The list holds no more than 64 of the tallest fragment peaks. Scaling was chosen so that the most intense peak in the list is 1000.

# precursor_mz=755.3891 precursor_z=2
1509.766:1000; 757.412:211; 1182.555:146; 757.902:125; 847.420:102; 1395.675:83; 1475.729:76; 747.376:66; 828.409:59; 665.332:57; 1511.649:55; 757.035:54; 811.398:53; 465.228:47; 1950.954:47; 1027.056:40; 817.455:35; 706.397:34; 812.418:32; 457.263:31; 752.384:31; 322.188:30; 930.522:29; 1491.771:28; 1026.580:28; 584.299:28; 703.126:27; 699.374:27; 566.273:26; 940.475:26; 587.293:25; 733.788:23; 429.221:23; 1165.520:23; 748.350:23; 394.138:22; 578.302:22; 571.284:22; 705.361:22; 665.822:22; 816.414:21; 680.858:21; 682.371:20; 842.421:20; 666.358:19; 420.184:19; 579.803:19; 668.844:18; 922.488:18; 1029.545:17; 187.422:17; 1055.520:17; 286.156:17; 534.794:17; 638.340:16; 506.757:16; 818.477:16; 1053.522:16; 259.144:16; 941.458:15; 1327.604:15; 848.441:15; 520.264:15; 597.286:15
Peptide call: LK[+86.0368]ENQEFVNFR
Reliability: 0.35
Annotated peaks: 1509.77 [p], 1182.56 [y9], 828.41 [b6], 665.33 [y5-NH3], 811.40 [y6], 457.26 [b3], 322.19 [y2], 699.37 [b5], 1165.52 [y9-NH3], 682.37 [y5], 1053.52 [y8]

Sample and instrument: Species: Mus musculus. Sample details: material: kidney. Cleaved with trypsin. Measured on timsTOF Pro. Multiply charged fragments may be listed at their singly charged m/z, since the data were charge-deconvoluted.